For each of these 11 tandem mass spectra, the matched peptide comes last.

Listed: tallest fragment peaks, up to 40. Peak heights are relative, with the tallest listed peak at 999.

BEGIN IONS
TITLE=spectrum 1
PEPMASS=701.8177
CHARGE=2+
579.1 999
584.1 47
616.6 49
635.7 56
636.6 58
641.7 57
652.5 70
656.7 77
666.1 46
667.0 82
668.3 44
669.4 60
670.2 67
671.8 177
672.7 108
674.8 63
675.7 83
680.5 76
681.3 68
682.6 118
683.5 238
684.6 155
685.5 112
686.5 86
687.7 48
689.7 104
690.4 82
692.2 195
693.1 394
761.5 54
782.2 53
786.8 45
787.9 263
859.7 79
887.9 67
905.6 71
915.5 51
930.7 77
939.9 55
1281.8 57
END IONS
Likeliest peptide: MDPEADQQAELR (confidence 99%)
PTMs: none | Calculated mass: 1401.6194 Da | Share of listed intensity explained: 31% | Order not shown by the fragments: M1-D2, P3-Q8, A9-R12
Ions assigned: 579.1 y10++, 915.5 b8+, 693.1 parent-H2O++

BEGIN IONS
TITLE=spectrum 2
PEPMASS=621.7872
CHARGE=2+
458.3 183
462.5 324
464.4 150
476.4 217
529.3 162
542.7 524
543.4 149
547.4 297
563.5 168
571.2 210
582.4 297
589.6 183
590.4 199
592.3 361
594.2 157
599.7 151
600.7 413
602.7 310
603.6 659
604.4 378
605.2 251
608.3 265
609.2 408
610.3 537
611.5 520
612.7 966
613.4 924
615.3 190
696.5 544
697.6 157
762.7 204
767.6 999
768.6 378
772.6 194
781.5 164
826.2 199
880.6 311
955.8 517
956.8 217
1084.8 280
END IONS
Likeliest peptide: SAEGMAAYVESK (confidence 99%)
PTMs: none | Calculated mass: 1241.5598 Da | Share of listed intensity explained: 40% | Order not shown by the fragments: S1-A2, G4-M5, A7-Y8, E10-K12
Ions assigned: 462.5 y4+, 696.5 y6+, 767.6 y7+, 955.8 y9+, 1084.8 y10+, 476.4 b5+, 547.4 b6+, 781.5 b8+, 880.6 b9+, 458.3 b5-H2O+, 612.7 parent-H2O++, 697.6 y6+ isotope, 768.6 y7+ isotope, 956.8 y9+ isotope

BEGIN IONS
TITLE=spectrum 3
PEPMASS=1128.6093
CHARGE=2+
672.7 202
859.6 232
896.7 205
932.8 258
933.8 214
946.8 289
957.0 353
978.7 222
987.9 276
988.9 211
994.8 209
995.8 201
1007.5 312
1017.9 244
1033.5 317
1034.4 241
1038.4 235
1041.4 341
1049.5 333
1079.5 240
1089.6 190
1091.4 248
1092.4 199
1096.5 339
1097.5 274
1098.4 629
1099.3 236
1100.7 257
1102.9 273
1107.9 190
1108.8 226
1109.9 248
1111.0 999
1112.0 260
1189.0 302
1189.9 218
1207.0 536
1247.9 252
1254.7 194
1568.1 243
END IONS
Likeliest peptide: VSQIVLQQLDDASGDISGIAVK (confidence 90%)
PTMs: none | Calculated mass: 2255.2009 Da | Share of listed intensity explained: 14% | Order not shown by the fragments: S2-Q8, G14-K22
Ions assigned: 859.6 y9+, 946.8 y10+, 1017.9 y11+, 1247.9 y13+, 1079.5 y21++, 896.7 b8+, 1107.9 b10-NH3+

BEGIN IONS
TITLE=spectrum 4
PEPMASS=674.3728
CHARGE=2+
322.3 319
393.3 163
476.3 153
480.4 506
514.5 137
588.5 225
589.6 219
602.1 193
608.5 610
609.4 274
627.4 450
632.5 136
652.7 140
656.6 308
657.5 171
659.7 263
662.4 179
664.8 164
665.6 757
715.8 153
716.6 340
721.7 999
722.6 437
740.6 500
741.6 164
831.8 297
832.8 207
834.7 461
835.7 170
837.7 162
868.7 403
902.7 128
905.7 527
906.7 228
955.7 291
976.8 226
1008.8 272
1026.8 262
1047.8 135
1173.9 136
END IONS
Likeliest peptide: ATQAAALIQSAFR (confidence 99%)
PTMs: none | Calculated mass: 1346.7306 Da | Share of listed intensity explained: 73% | Order not shown by the fragments: A1-T2
Ions assigned: 322.3 y2+, 393.3 y3+, 480.4 y4+, 608.5 y5+, 721.7 y6+, 834.7 y7+, 905.7 y8+, 976.8 y9+, 1047.8 y10+, 588.5 y11++, 514.5 b6+, 627.4 b7+, 740.6 b8+, 868.7 b9+, 955.7 b10+, 1026.8 b11+, 1173.9 b12+, 1008.8 b11-H2O+, 665.6 parent-H2O++, 609.4 y5+ isotope, 722.6 y6+ isotope, 741.6 b8+ isotope, 835.7 y7+ isotope, 906.7 y8+ isotope

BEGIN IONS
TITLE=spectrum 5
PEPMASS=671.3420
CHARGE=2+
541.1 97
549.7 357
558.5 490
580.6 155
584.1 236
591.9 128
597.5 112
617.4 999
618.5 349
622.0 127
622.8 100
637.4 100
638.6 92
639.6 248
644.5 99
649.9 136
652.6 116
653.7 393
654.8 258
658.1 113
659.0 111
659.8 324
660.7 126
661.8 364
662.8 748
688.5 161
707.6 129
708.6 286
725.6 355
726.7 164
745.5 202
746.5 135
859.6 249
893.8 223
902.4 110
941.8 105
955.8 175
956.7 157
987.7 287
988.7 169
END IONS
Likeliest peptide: LLQQNGAPEESR (confidence 99%)
PTMs: none | Calculated mass: 1340.6684 Da | Share of listed intensity explained: 52% | Order not shown by the fragments: P8-R12
Ions assigned: 617.4 y5+, 688.5 y6+, 745.5 y7+, 859.6 y8+, 987.7 y9+, 558.5 y10++, 597.5 b5+, 725.6 b7+, 580.6 b5-NH3+, 707.6 b7-H2O+, 708.6 b7-NH3+, 662.8 parent-H2O++, 618.5 y5+ isotope, 726.7 b7+ isotope, 988.7 y9+ isotope

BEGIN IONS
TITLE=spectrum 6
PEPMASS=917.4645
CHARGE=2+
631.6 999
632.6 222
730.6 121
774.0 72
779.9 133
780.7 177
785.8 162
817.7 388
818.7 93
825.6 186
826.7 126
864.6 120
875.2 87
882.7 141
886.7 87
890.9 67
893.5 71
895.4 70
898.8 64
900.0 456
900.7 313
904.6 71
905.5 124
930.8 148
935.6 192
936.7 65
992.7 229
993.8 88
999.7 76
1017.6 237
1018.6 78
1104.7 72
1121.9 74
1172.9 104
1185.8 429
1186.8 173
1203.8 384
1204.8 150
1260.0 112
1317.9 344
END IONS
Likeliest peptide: TYYM(+15.99)SGGQISVPIVFR (confidence 90%)
PTMs: oxidation on M4 | Calculated mass: 1832.9131 Da | Share of listed intensity explained: 55% | Order not shown by the fragments: T1-Y2, Y3-M4, G6-Q8, P12-R16
Ions assigned: 631.6 y5+, 730.6 y6+, 817.7 y7+, 930.8 y8+, 1172.9 y11+, 1260.0 y12+, 785.8 y14++, 904.6 b8+, 1017.6 b9+, 1104.7 b10+, 1203.8 b11+, 999.7 b9-H2O+, 1185.8 b11-H2O+, 632.6 y5+ isotope, 818.7 y7+ isotope, 1018.6 b9+ isotope, 1186.8 b11-H2O+ isotope, 1204.8 b11+ isotope

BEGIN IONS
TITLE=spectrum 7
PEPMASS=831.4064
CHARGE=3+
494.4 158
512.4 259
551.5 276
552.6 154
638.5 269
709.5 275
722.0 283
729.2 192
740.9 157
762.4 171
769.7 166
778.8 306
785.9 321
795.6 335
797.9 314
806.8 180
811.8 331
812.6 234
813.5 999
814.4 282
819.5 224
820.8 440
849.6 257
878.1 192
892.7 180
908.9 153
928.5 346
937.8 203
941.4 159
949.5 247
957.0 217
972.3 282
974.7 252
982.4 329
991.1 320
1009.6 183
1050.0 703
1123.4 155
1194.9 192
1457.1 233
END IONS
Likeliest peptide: DPADIPWGDAGVDFVVEASGVFTK (confidence 90%)
PTMs: none | Calculated mass: 2491.1907 Da | Share of listed intensity explained: 35% | Order not shown by the fragments: D1-I5, P6-W7, D9-F14, V16-E17, V21-F22, T23-K24
Ions assigned: 494.4 y4+, 551.5 y5+, 638.5 y6+, 709.5 y7+, 820.8 y16++, 849.6 y17++, 512.4 b5+, 795.6 b7+, 729.2 b14++, 778.8 b15++, 892.7 b17++, 1123.4 b22++, 949.5 b9-H2O+, 769.7 b15-H2O++, 991.1 y19++ or b20-H2O++

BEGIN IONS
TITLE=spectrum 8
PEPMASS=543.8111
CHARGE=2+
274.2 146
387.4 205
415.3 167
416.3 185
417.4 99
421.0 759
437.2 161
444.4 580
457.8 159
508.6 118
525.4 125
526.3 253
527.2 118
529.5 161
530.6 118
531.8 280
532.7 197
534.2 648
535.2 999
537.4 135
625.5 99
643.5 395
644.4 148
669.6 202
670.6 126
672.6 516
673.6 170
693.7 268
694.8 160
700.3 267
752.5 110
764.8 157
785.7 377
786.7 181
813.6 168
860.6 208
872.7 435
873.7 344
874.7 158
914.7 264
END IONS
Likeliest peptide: ATEIEVGIVR (confidence 99%)
PTMs: none | Calculated mass: 1085.6081 Da | Share of listed intensity explained: 46% | Order not shown by the fragments: E5-V6, V9-R10
Ions assigned: 387.4 y3+, 444.4 y4+, 672.6 y6+, 785.7 y7+, 914.7 y8+, 508.6 y9++, 415.3 b4+, 643.5 b6+, 700.3 b7+, 813.6 b8+, 625.5 b6-H2O+, 274.2 y2+ or a3+, 535.2 parent-H2O++, 644.4 b6+ isotope, 673.6 y6+ isotope, 786.7 y7+ isotope

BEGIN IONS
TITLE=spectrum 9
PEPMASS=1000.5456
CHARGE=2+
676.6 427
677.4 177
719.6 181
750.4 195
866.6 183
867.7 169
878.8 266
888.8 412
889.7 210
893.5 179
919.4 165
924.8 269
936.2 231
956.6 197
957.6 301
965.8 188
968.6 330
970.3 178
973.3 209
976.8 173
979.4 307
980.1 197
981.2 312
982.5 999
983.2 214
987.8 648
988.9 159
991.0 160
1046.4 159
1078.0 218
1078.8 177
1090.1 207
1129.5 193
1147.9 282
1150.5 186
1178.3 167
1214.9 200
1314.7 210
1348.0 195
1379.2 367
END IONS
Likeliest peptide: IIELLAAEASTPDPAVHPR (confidence 90%)
PTMs: none | Calculated mass: 1999.0738 Da | Share of listed intensity explained: 19% | Order not shown by the fragments: I1-A6, A7-E8, S10-T11, P12-D13, P14-R19
Ions assigned: 676.6 y6+, 888.8 y8+, 1147.9 y11+, 1348.0 y13+, 924.8 b9+, 677.4 y6+ isotope, 889.7 y8+ isotope

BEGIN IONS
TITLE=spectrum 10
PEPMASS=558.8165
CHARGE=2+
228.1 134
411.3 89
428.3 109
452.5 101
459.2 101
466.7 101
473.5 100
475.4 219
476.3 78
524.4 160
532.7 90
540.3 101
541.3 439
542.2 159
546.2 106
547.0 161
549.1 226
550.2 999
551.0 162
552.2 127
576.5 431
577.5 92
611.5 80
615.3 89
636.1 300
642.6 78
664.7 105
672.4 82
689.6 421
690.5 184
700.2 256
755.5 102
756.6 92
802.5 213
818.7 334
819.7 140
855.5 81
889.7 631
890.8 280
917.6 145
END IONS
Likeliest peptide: LNVTLKGEDK (confidence 90%)
PTMs: none | Calculated mass: 1115.6186 Da | Share of listed intensity explained: 54% | Order not shown by the fragments: L1-N2, V3-T4, K6-E8, D9-K10
Ions assigned: 576.5 y5+, 689.6 y6+, 889.7 y8+, 228.1 b2+, 428.3 b4+, 541.3 b5+, 855.5 b8+, 672.4 y6-NH3+, 411.3 b4-NH3+, 524.4 b5-NH3+, 550.2 parent-H2O++, 542.2 b5+ isotope, 577.5 y5+ isotope, 690.5 y6+ isotope, 890.8 y8+ isotope

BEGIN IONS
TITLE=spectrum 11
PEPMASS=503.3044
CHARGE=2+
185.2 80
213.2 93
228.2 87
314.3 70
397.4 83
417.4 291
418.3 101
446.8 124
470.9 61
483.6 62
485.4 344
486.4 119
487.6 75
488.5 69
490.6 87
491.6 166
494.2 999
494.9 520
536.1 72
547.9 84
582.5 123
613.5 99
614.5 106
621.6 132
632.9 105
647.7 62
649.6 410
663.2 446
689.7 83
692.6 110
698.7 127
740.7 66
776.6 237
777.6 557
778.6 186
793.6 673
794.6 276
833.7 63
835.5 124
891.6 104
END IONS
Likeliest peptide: VITALTM(+15.99)LK (confidence 90%)
PTMs: oxidation on M7 | Calculated mass: 1004.5940 Da | Share of listed intensity explained: 36% | Order not shown by the fragments: V1-I2, L5-K9
Ions assigned: 621.6 y5+, 692.6 y6+, 793.6 y7+, 397.4 y7++, 213.2 b2+, 314.3 b3+, 776.6 y7-NH3+, 185.2 a2+, 494.2 parent-H2O++, 794.6 y7+ isotope

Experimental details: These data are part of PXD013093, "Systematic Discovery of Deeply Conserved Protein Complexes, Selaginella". The sample under study is from Selaginella moellendorffii. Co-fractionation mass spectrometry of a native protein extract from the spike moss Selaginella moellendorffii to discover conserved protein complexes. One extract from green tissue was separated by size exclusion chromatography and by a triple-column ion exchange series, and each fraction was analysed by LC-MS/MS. Protease used: trypsin. The instrument was Orbitrap Fusion Lumos. Fragments were measured at unit resolution, so match them within 0.5 m/z.